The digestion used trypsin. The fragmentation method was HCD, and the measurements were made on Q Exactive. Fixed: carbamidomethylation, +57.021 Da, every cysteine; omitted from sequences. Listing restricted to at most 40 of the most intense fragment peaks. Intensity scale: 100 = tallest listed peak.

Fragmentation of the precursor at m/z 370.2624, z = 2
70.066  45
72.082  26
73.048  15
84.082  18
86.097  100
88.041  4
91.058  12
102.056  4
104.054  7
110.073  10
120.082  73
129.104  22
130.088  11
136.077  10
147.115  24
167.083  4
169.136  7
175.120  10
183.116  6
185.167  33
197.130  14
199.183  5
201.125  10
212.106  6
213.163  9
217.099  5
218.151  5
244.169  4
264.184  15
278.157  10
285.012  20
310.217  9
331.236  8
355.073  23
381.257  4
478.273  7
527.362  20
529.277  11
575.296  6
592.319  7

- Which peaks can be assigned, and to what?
  147.115 y1+
218.151 y2+
331.236 y3+
527.362 y5+
264.184 y5++
213.163 b2+
310.217 b3+
129.104 y1-H2O+
130.088 y1-NH3+
201.125 y2-NH3+
185.167 a2+
169.136 internal VP-CO
197.130 internal VP
381.257 internal PVIA
70.066 immonium P
72.082 immonium V
84.082 immonium K-NH3
86.097 immonium L/I

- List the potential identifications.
  IVPVIAK (prob. 95%)

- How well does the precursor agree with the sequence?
  The mass error is +13.4 ppm, as the calculated m/z is 370.2575.